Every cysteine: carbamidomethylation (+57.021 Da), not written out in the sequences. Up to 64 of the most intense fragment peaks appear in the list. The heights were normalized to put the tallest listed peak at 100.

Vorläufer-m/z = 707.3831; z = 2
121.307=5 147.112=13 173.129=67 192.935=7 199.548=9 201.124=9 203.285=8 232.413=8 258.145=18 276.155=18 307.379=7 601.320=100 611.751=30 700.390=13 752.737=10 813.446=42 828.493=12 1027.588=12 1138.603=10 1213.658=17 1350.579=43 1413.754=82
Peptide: SIGEAQKVPLDEK
Confidence in the match: firm
Runners-up: -
Mods: none
Elemental formula: C61H104N16O22
Backbone bonds with an ion: 8 of 12
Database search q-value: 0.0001
Precursor neutral mass: 1412.752 Da
Residues the ladder does not order: S1-I2, A5-Q6, P9-D11
Interpreted peaks: 147.11 [y1] | 173.13 [a2] | 201.12 [b2] | 258.15 [b3] | 276.16 [y2] | 601.32 [y5] | 700.39 [y6] | 813.45 [b8] | 828.49 [y7] | 1027.59 [y9] | 1138.60 [b11] | 1213.66 [y11] | 1413.75 [parent]

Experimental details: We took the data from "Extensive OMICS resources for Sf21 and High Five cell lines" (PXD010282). Species listed for the study: Spodoptera frugiperda and Trichoplusia ni. Recorded for this sample: strain: High Five; material: cells; extract: tryptic peptides, high pH reversed-phase prefractionated; method: MaxQuant Andromeda peak list, HCD FTMS. For digestion, trypsin was used. Multiply charged fragments may be listed at their singly charged m/z, since the data were charge-deconvoluted.